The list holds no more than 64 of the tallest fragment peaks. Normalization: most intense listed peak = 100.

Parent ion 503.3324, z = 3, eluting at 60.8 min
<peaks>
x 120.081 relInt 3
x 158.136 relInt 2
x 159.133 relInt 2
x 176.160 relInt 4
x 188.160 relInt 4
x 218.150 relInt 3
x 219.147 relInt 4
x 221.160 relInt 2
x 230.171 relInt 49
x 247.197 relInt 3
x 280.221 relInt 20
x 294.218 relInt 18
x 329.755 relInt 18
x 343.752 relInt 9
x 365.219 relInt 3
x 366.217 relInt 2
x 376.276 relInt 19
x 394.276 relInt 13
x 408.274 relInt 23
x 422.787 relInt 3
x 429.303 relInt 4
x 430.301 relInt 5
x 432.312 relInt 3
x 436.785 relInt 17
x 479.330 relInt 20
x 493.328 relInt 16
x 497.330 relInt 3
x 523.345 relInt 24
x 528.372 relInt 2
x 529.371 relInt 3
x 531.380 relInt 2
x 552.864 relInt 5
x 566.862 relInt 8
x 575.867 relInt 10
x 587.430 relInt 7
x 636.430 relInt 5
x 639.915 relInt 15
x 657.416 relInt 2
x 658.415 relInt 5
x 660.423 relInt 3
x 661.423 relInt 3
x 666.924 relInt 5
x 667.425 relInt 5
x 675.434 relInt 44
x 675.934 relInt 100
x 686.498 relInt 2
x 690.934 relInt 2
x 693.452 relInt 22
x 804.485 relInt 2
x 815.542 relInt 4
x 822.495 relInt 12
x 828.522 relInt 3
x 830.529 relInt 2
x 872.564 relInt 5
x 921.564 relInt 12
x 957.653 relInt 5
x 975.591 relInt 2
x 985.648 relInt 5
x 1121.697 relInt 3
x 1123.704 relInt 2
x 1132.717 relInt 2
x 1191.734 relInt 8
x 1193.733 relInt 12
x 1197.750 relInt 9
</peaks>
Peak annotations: immonium F (120.081), whole tag (230.171), b1++ (294.218), b2++ (343.752), y1+ (376.276), b3++ (408.274), b4++ (436.785), b5++ (493.328), precursor-H2O+++ (497.330), y2+ (523.345), b6++ (566.862), b1+ (587.430), y3+ (636.430), b2+ (686.498), y4+ (693.452), y5-H2O+ (804.485), b3+ (815.542), y5+ (822.495), b4+ (872.564), y6+ (921.564), a5+ (957.653), b5+ (985.648), b6+ (1132.717)
Peptide: [+229.1629]-K[+229.1629]VEGLFK[+229.1629]
ID confidence: 0.99
Also possible: none close
Chemical formula: C63[13C]12H125N12[15N]3O16
Calculated monoisotopic mass: 1506.9742 Da
Error: +0.8 ppm
Share of listed intensity explained: 43%
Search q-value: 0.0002
Protein match: Neuropeptide-like 2 (Nplp2, Q9VU58)
Residues: 55-61
Measured neutral mass: 1506.975 Da
Residues the ladder does not order: none

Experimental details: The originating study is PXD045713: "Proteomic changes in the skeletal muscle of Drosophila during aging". Species: Drosophila melanogaster. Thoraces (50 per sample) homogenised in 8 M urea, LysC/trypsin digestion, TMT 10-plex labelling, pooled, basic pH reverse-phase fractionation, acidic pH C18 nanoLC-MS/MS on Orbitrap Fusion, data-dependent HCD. The sample: run type: fraction series; strain: w1118; material: thorax (skeletal muscle), male; mixed conditions: age 1 week and 8 weeks; fraction: 10. enzyme=trypsin. The instrument was Orbitrap Fusion, and the fragmentation method was HCD.